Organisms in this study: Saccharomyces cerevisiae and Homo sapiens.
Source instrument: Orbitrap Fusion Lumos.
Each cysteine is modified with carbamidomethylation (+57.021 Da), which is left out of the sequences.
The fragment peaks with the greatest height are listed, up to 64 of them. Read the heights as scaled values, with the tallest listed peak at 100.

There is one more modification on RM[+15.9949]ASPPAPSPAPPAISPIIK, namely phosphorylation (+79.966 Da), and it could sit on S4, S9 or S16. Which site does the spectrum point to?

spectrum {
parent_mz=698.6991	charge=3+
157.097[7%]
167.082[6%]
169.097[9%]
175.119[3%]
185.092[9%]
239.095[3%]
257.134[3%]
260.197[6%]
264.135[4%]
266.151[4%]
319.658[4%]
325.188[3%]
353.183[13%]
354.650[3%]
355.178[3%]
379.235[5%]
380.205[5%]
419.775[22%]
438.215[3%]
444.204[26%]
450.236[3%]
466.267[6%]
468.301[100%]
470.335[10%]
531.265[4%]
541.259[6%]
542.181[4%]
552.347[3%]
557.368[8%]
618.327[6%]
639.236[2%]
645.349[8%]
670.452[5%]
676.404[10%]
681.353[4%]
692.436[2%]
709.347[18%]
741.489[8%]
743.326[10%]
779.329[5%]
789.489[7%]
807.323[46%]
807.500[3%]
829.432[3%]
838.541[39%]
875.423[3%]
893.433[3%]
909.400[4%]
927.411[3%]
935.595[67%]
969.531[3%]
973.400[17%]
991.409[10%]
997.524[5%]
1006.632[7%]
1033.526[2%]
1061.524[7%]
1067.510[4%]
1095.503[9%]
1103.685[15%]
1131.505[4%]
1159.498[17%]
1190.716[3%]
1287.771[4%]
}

The site is S4: RM[+15.9949]AS[+79.9663]PPAPSPAPPAISPIIK. S4, not S9, is consistent with b4 at 542.181, b7 at 807.323 and y13 at 1287.771. Compatible with y9 2+ at 468.301, b7 at 807.323 and y9 at 935.595: S4. Not compatible: S16.

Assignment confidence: 99%
Annotated peaks:
  260.197 y2
  470.335 y4
  557.368 y5
  670.452 y6
  741.489 y7
  838.541 y8
  419.775 y8 2+
  935.595 y9
  468.301 y9 2+
  1006.632 y10
  1103.685 y11
  552.347 y11 2+
  1190.716 y12
  1287.771 y13
  542.181 b4
  639.236 b5
  807.323 b7
  991.409 b9
  1159.498 b11
  444.204 b4-H3PO4
  541.259 b5-H3PO4
  319.658 b6-H3PO4 2+
  709.347 b7-H3PO4
  743.326 b7-CH4SO
  355.178 b7-H3PO4 2+
  893.433 b9-H3PO4
  927.411 b9-CH4SO
  973.400 b9-H2O
  1061.524 b11-H3PO4
  1095.503 b11-CH4SO
  531.265 b11-H3PO4 2+
  779.329 a7
  1131.505 a11
  157.097 PS-CO internal
  167.082 PS-H2O internal
  169.097 PA internal
  185.092 PS internal
  266.151 PPA internal
  353.183 PAPS internal
  379.235 PPAI internal
  450.236 PPAPS internal
  466.267 PPAIS internal